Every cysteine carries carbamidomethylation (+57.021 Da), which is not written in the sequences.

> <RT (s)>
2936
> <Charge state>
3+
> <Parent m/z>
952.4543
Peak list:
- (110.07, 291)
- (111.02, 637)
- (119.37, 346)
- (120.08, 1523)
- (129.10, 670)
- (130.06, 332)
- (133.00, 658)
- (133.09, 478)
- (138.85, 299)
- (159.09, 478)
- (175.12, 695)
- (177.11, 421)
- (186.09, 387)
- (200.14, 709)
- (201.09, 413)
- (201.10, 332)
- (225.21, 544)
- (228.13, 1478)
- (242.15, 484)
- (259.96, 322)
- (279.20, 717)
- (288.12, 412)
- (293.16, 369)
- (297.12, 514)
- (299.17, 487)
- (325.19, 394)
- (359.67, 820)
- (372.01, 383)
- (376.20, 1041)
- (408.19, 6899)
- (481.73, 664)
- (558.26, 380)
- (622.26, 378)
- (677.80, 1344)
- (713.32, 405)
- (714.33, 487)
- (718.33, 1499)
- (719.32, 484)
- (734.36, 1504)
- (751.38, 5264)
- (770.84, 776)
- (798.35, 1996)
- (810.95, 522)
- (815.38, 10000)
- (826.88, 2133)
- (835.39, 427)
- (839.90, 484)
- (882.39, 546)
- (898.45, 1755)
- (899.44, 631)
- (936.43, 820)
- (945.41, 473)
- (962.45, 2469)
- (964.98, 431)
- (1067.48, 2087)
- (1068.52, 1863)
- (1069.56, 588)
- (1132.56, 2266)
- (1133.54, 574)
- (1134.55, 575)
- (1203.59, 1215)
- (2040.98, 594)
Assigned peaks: imm(F) (120.08), y1 (175.12), internal AN (186.09), internal NL-CO (200.14), internal AE (201.09), internal NL (228.13), internal LAG (242.15), internal SAE (288.12), internal ANL (299.17), y6²⁺ (359.67), y7-CH4SO²⁺ (376.20), y7²⁺ (408.19), y8²⁺ (481.73), y10-NH3²⁺ (558.26), b12²⁺ (677.80), b13²⁺ (713.32), y6 (718.33), y14²⁺ (751.38), y7-NH3 (798.35), y7 (815.38), b15²⁺ (826.88), b17-NH3²⁺ (882.39), y8-CH4SO (898.45), b8 (936.43), y8-NH3 (945.41), y8 (962.45), b9 (1067.48), y10 (1132.56), y11 (1203.59), b19 (2040.98)
Ranked matches:
1) STDFDRTLMSAEANLAGLFPPNGM[Oxidation]QR 0.90
Molecular formula: C121H191N35O41S2; Theoretical neutral mass: 2854.3378 Da; Precursor mass error: +1.1 ppm; Explained intensity: 74%; Cleavages seen: 10 of 25; Precursor neutral mass: 2854.341 Da; Order not shown by the fragments: S1-L8, S10-E12, N14-L15, G17-L18, P21-Q25

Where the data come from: organism=Homo sapiens. Conditions of this sample: material: urine; clinical group: healthy; extract: protein fraction (ultrafiltration retentate, digested); fraction: fraction 6; method: LC-MS/MS, Q Exactive. The method of fragmentation was HCD.